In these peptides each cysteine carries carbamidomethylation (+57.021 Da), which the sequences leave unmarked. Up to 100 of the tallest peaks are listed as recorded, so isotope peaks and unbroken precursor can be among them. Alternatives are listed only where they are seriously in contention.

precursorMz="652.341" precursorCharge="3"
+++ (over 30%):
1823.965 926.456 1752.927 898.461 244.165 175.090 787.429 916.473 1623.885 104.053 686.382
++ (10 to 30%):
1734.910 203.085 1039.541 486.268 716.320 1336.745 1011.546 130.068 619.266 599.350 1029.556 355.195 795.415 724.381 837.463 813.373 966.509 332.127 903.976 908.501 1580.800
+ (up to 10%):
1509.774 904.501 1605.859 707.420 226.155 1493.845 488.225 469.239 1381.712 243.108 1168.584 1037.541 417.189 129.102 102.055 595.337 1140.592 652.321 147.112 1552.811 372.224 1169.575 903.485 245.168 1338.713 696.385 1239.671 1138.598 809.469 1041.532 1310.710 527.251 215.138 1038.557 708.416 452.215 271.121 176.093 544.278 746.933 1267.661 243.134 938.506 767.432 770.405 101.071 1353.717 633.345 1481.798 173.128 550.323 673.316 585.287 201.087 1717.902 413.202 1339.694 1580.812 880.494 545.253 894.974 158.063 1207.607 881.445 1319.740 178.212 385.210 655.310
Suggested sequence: MAEMRPPLIETSINQPK, near certain, 99%
PTMs: none
Calculated mass: 1954.0016 Da
Share of listed intensity explained: 78%
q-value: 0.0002
Measured neutral mass: 1954.001 Da
Ions assigned:
101.071,imm. Q
102.055,imm. E
104.053,imm. M
129.102,y1-H2O+
147.112,y1+
175.090,a2+
176.093,a2+ iso1
201.087,int AE
203.085,b2+
215.138,int IE-CO
226.155,y2-H2O+
243.108,int NQ
243.134,int IE
244.165,y2+
245.168,y2+ iso1
332.127,b3+
355.195,y3-NH3+
372.224,y3+
385.210,y7-H2O++
417.189,int EMR
469.239,y4-NH3+
486.268,y4+
488.225,int AEMR
550.323,int PPLIE
599.350,y5+
619.266,b5+
686.382,y6+
716.320,b6+
746.933,y13++
770.405,y7-NH3+
787.429,y7+
813.373,b7+
898.461,y8-H2O+
903.485,y16-H2O++
903.976,y16-NH3++
916.473,y8+
926.456,b8+
1011.546,y9-H2O+
1029.556,y9+
1039.541,b9+
1140.592,a10+
1168.584,b10+
1336.745,y12+
1623.885,y14+
1734.910,y15-H2O+
1752.927,y15+
1823.965,y16+

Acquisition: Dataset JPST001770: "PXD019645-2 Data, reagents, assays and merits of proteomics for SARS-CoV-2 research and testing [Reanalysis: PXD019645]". The study provides deep-scale proteomes of cell lines used in SARS-CoV-2 research (Calu-3, Caco-2, ACE2-transfected A549 and Vero E6) and follows proteome changes in Vero E6 cells on viral infection. It also builds spectral libraries for DIA and PRM assays of SARS-CoV-2 proteins. The digest was prepared with trypsin. Tandem mass spectra were obtained on Orbitrap Fusion Lumos.